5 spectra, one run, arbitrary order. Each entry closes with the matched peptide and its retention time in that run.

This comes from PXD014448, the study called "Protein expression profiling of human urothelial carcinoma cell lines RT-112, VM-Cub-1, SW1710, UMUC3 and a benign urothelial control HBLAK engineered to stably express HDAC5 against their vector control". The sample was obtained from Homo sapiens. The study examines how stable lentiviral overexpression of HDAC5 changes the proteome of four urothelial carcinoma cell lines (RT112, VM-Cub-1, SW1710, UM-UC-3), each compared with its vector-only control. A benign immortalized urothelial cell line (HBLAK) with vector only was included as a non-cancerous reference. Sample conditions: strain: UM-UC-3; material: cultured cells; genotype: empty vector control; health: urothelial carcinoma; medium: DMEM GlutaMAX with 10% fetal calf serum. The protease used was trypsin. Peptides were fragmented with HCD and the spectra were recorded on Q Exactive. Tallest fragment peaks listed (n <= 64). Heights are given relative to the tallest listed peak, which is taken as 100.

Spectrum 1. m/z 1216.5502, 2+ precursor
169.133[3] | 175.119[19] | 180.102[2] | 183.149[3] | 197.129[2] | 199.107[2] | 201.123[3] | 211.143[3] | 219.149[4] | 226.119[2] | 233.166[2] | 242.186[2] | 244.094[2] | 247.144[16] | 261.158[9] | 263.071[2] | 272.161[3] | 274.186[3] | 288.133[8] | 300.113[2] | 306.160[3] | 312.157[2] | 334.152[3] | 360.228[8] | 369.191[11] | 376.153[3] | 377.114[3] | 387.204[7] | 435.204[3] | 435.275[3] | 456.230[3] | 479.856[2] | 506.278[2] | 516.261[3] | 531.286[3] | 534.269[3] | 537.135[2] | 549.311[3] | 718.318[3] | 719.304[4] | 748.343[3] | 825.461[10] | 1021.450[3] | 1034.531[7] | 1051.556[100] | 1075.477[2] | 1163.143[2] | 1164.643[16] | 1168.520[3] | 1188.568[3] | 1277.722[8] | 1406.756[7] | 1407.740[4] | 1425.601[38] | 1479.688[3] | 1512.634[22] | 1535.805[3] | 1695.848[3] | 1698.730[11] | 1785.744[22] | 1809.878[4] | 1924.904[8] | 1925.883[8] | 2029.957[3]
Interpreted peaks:
- 175.119: y1 +R
- 274.186: y2 +V
- 531.286: y5 +AGE
- 748.343: y7 +GC(+57.02)
- 1021.450: y9 +SW
- 1168.520: y10 +F
- 1425.601: y12 +PC(+57.02)
- 1512.634: y13 +S
- 1785.744: y15 +SW
- 201.123: b2 +VT
- 387.204: b3 +W
- 534.269: b4 +F
- 369.191: b3-H2O
- 516.261: b4-H2O
- 506.278: a4
- 435.204: TWF internal
Interpretation: VTWFISWSPC(+57.02)FSWGC(+57.02)AGEVR
ID confidence: almost certain, 99%
Alternatives: -
RT: 122.0 min

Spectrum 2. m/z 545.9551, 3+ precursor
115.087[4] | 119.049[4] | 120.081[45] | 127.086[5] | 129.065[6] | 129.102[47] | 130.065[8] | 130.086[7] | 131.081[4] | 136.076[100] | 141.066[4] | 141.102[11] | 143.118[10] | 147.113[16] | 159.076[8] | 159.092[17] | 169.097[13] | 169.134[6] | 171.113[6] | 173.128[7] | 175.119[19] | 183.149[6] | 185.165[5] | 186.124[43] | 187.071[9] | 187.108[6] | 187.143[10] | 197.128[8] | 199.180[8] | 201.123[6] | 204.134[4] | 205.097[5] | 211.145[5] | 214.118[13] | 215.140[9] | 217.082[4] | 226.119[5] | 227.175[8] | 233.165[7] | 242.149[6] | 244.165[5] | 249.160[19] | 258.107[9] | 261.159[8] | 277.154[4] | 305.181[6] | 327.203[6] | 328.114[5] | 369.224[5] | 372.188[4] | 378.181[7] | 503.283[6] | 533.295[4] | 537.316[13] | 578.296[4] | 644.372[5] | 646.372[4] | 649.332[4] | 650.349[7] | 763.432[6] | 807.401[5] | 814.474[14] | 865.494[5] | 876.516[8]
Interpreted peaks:
- 147.113: y1 +K
- 378.181: y3 +C(+57.02)A
- 578.296: y5 +SI
- 649.332: y6 +A
- 807.401: y8 +SA
- 187.071: b2 +AD
- 258.107: b3 +A
- 129.102: y1-H2O
- 130.086: y1-NH3
- 201.123: y2-NH3
- 159.076: a2
- 136.076: imm Y
Interpretation: ADALYPVVSAASIC(+57.02)AK
ID confidence: almost certain, 99%
Alternatives: -
RT: 73.3 min

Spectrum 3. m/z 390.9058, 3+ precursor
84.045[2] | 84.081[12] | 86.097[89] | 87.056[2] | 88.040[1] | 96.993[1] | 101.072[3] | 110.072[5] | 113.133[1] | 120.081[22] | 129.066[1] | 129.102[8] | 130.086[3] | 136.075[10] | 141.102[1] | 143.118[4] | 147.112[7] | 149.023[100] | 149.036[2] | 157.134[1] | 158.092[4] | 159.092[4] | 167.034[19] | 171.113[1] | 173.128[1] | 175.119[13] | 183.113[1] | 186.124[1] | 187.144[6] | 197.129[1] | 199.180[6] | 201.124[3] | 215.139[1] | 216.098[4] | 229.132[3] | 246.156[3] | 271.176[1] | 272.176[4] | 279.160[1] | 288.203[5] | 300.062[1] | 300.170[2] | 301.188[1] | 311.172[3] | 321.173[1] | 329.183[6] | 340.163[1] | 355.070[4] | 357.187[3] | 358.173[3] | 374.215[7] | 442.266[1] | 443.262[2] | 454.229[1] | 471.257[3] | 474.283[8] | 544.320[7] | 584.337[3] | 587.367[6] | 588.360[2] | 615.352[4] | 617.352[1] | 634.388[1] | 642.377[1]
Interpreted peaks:
- 175.119: y1 +R
- 288.203: y2 +I
- 474.283: y3 +W
- 587.367: y4 +I
- 358.173: b3 +KND
- 471.257: b4 +L
- 584.337: b5 +I
- 158.092: y1-NH3
- 271.176: y2-NH3
- 229.132: y3-NH3++
- 340.163: b3-H2O
- 454.229: b4-NH3
- 443.262: a4
- 84.081: imm K-NH3
- 86.097: imm L/I
- 87.056: imm N
- 88.040: imm D
- 159.092: imm W
Interpretation: KNDLIIWIR
ID confidence: almost certain, 99%
Alternatives: -
RT: 55.5 min

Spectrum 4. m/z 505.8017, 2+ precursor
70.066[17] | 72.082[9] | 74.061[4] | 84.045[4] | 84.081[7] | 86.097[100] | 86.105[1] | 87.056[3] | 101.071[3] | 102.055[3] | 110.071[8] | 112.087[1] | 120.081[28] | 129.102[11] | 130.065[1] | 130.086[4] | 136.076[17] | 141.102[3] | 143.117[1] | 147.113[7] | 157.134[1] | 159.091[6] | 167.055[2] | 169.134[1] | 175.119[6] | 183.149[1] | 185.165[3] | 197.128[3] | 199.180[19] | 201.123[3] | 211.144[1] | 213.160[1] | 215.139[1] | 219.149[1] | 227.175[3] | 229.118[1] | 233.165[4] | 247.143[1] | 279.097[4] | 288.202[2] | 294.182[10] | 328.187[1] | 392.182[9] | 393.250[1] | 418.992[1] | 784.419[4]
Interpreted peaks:
- 147.113: y1 +K
- 294.182: y2 +F
- 393.250: y3 +V
- 784.419: y6 +YDI
- 227.175: b2 +LL
- 129.102: y1-H2O
- 130.086: y1-NH3
- 199.180: a2
- 185.165: IV-CO internal
- 201.123: DI-CO internal
- 213.160: IV internal
- 219.149: VF-CO internal
- 229.118: DI internal
- 247.143: VF internal
- 279.097: YD internal
- 328.187: DIV internal
- 392.182: LYD internal
- 72.082: imm V
- 84.081: imm K-NH3
- 86.097: imm L/I
- 120.081: imm F
- 136.076: imm Y
Interpretation: LLYDIVFK
ID confidence: highly likely, 95%
Alternatives: -
RT: 83.9 min

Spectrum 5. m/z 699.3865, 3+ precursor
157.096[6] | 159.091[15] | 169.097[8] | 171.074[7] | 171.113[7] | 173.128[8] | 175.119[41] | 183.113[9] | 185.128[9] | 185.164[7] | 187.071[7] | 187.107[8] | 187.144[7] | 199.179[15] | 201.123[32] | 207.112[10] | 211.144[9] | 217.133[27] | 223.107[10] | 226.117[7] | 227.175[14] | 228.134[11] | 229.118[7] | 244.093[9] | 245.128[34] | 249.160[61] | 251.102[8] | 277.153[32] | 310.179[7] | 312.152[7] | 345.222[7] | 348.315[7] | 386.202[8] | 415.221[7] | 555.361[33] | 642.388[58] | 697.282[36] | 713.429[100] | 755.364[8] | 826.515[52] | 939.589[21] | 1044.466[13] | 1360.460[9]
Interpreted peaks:
- 175.119: y1 +R
- 345.222: y3 +GL
- 555.361: y5 +PL
- 642.388: y6 +S
- 713.429: y7 +A
- 826.515: y8 +I
- 939.589: y9 +L
- 277.153: b2 +LY
- 755.364: b6
- 1044.466: b9 +SSD
- 249.160: a2
- 169.097: AP internal
- 171.113: LG internal
- 185.128: IA internal
- 199.179: IL-CO internal
- 201.123: DI-CO internal
- 211.144: PL internal
- 217.133: PF-CO internal
- 223.107: YS-CO internal
- 227.175: IL internal
- 229.118: DI internal
- 245.128: PF internal
- 251.102: YS internal
- 697.282: PFYSSD internal
Interpretation: LYAPFYSSDILIASPLGLR
ID confidence: almost certain, 99%
Alternatives: -
RT: 121.1 min